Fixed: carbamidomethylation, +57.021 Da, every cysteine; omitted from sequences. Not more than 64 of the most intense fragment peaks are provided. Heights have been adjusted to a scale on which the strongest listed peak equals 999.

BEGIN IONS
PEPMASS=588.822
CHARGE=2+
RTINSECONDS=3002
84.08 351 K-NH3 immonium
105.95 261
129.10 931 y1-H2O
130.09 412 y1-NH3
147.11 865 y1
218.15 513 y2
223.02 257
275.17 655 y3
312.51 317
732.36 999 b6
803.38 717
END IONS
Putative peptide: FREIADAVGAK
Assignment confidence: 90%
Mods: none
Chemical formula: C52H85N15O16
Share of listed intensity explained: 75%
Bonds covered: 4 of 10
Protein: Serine hydroxymethyltransferase (glyA, Q04KR0)
Protein's organism: Streptococcus pneumoniae

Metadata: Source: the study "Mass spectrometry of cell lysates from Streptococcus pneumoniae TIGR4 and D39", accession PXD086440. Species listed for the study: Streptococcus pneumoniae TIGR4 and Streptococcus pneumoniae D39. Digestion protease: trypsin. The instrument in this experiment was Q Exactive HF.